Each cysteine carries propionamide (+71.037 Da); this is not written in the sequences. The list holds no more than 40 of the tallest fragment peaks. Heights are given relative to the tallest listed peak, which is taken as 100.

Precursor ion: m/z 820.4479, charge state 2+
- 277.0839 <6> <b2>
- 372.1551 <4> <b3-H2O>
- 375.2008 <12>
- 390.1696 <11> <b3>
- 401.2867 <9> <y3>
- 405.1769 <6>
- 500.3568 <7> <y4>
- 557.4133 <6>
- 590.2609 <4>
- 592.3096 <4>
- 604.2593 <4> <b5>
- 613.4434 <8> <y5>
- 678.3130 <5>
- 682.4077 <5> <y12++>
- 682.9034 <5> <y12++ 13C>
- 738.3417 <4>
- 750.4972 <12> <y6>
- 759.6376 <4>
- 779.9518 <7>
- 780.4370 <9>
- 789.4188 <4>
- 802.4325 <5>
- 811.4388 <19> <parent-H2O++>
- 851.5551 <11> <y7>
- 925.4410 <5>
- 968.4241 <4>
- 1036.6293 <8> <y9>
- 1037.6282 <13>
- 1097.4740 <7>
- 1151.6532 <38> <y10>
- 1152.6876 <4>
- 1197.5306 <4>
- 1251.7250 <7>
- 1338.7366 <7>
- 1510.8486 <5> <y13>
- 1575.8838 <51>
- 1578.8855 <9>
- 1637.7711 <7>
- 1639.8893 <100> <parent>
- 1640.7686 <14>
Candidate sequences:
1. EM[Oxidation]LVDGQTHLVLIR, 0.99
Theoretical neutral mass: 1638.8763 Da
Cleavages seen: 10 of 13
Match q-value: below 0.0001
Source protein: Arf-GAP with GTPase, ANK repeat and PH domain-containing protein 2 (AGAP2, Q99490)
Taxon: Homo sapiens

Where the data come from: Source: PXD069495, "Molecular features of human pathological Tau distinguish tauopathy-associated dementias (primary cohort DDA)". The sample comes from Homo sapiens. Sample conditions: material: cerebral cortex; clinical group: chronic traumatic encephalopathy; extract: sarkosyl-insoluble fraction. The digestion used trypsin. The instrument used was timsTOF Pro.